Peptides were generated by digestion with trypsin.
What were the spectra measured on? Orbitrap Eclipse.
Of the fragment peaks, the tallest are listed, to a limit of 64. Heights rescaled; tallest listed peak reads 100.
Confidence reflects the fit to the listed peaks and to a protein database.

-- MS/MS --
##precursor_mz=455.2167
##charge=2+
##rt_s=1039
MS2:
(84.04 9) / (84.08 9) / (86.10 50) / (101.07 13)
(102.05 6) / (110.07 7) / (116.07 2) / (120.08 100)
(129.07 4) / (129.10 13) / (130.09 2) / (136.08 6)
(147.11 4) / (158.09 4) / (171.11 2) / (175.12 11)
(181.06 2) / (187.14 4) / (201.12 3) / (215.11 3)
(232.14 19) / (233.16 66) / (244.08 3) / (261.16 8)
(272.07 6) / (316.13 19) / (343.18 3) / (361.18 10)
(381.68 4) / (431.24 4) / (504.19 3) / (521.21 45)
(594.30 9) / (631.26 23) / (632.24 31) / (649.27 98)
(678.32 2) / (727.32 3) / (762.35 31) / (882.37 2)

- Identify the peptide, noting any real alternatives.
  FLQC[+57.0215]EGR (99%)

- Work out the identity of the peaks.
  E-H2O immonium (84.04), L/I immonium (86.10), Q immonium (101.07), E immonium (102.05), F immonium (120.08), y1-NH3 (158.09), y1 (175.12), y2-NH3 (215.11), y2 (232.14), a2 (233.16), b2 (261.16), y5-H2O(2+) (316.13), y3-H2O (343.18), y3 (361.18), y6(2+) (381.68), y4-NH3 (504.19), y4 (521.21), y5-H2O (631.26), y5-NH3 (632.24), y5 (649.27), y6 (762.35)

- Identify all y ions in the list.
  y1, y2, y3, y4, y5 and y6.